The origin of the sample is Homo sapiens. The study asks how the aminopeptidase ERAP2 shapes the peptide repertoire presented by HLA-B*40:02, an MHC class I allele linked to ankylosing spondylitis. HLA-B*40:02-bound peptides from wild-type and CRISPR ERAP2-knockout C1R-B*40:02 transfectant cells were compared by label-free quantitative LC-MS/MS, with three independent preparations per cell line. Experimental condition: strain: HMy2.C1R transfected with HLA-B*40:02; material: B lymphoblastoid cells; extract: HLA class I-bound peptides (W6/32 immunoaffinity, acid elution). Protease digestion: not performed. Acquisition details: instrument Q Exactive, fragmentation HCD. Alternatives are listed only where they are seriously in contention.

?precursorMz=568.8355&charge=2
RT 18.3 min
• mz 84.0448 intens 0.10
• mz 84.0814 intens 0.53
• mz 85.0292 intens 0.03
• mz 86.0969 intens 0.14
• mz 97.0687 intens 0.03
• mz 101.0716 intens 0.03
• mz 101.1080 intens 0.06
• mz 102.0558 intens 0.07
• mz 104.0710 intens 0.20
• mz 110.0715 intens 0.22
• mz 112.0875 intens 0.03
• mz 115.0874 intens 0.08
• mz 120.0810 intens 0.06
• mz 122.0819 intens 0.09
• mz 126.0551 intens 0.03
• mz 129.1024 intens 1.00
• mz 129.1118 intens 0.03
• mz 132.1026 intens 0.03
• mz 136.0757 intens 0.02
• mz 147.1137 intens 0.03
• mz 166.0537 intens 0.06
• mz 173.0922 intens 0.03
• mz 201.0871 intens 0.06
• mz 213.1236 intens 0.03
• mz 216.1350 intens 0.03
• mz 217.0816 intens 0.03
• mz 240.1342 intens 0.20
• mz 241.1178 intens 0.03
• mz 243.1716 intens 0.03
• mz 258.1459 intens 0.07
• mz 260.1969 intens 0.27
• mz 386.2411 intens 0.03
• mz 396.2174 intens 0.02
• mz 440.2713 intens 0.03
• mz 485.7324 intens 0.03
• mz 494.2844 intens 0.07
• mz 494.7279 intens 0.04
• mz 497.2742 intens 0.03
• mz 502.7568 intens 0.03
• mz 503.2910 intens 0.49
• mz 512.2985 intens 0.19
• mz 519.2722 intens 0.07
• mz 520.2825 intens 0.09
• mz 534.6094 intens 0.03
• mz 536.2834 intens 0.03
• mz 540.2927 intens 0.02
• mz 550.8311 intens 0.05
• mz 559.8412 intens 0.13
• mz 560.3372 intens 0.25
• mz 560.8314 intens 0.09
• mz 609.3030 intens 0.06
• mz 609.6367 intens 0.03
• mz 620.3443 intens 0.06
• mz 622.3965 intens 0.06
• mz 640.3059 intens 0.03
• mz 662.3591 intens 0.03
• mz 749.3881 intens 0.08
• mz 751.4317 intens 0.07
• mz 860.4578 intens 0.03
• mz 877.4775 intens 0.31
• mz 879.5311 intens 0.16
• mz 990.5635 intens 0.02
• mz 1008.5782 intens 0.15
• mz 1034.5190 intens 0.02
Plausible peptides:
1. KEKEFSKKL (99%)
Modified residues: none | Chemical formula: C52H89N13O15 | Theoretical neutral mass: 1135.6601 Da | Error: -3.2 ppm | From protein: ATR-interacting protein (ATRIP, Q8WXE1) | Location: 177-185 | Species: Homo sapiens | Observed mass: 1135.656 Da | Order not fixed by the main ion series: none
Peak assignments: 132.1026 is y1, 260.1969 is y2, 622.3965 is y5, 751.4317 is y6, 879.5311 is y7, 440.2713 is y7 2+, 1008.5782 is y8, 258.1459 is b2, 386.2411 is b3, 662.3591 is b5, 749.3881 is b6, 877.4775 is b7, 503.2910 is b8 2+, 243.1716 is y2-NH3, 990.5635 is y8-H2O, 240.1342 is b2-H2O, 241.1178 is b2-NH3, 497.2742 is b4-H2O, 860.4578 is b7-NH3, 494.2844 is b8-H2O 2+, 101.1080 is a1, 559.8412 is precursor-H2O 2+, 84.0448 is imm(E-H2O), 84.0814 is imm(K-NH3), 86.0969 is imm(L/I), 102.0558 is imm(E), 120.0810 is imm(F)